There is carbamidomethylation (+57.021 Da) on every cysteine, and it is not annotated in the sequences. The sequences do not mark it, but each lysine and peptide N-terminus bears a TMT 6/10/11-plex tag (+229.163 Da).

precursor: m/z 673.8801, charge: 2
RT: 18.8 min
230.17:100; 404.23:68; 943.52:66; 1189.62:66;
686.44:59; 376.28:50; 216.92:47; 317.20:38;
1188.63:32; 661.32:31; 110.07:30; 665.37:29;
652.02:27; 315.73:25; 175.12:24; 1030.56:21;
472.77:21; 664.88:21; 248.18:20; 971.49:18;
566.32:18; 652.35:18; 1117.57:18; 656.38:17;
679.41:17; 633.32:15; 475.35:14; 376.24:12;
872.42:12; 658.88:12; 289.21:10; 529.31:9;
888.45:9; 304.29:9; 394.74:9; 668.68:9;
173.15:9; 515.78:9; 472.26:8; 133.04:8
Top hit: SSPCPNVK
Confidence: 98%
Cleavages seen: 5 of 7; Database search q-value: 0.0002; From protein: Unk zinc finger (Unk, D3ZV40); Position in protein: 342-349; Organism: Rattus norvegicus; Precursor neutral mass: 1345.746 Da; Order taken from the database: P3-C4, P5-N6
Fragment assignments: C(cam) immonium = 133.04, cleaved tag = 230.17, a1 = 289.21, b1 = 317.20, a2 = 376.24, y1 = 376.28, b2 = 404.23, y6^2 = 472.26, y2 = 475.35, y7^2 = 515.78, a4 = 633.32, b4 = 661.32, p-H2O^2 = 664.88, p-NH3^2 = 665.37, y4 = 686.44, b6 = 872.42, y6 = 943.52, b7 = 971.49, y7 = 1030.56

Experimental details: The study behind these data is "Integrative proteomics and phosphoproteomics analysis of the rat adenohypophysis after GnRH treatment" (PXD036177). Sampled organism(s): Rattus norvegicus. Protease for the digest: trypsin. MS/MS on Q Exactive HF, fragmentation by HCD.